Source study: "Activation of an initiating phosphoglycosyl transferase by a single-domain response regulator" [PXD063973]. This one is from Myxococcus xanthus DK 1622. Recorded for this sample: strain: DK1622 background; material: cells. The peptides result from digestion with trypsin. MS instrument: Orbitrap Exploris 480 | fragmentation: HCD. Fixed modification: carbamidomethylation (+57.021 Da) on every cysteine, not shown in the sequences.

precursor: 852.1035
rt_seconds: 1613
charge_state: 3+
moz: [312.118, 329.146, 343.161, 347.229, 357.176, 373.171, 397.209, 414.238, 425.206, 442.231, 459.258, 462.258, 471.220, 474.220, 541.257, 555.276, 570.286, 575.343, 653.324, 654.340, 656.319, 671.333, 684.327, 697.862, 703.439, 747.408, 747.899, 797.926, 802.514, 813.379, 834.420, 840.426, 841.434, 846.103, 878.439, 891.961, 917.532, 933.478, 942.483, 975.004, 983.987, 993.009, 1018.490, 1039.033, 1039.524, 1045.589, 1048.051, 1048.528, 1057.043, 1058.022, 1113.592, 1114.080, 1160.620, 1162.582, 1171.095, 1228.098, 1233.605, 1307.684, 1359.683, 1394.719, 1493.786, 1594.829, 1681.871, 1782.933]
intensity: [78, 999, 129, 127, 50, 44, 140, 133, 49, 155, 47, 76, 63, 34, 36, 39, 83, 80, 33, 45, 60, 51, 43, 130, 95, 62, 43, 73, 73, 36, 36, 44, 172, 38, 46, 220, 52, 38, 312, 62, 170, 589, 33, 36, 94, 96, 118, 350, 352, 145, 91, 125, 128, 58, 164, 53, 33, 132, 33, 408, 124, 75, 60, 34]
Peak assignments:
ion	m/z
b3	329.146
y18++	993.009
y12	1394.719
y19++	1057.043
y19-NH3++	1048.528
y17++	942.483
y16++	891.961
y15++	841.434
y21++	1171.095
b4	442.231
a4	414.238
y11	1307.684
y12++	697.862
int(NDL)	343.161
y10	1160.620
y3	347.229
y13	1493.786
y9	1045.589
y6	703.439
y20++	1113.592
b5	570.286
y5	575.343
b3-NH3	312.118
y4	462.258
y14	1594.829
y14++	797.926
y7	802.514
int(NDLQ)	471.220
y13++	747.408
y15	1681.871
y21-NH3++	1162.582
y22++	1228.098
y8	917.532
b6	671.333
int(DLQ)	357.176
b4-NH3	425.206
y11++	654.340
y17-H2O++	933.478
precursor-H2O+++	846.103
y16	1782.933
b6-H2O	653.324
Ranked matches:
- VNDLQTTTSTVSFDQDVKLDSLK [almost certain, 99%]
Elemental formula: C109H180N28O42; Mass error: +3.0 ppm; Explained intensity: 80%; Cleavages seen: 20 of 22; Measured neutral mass: 2553.289 Da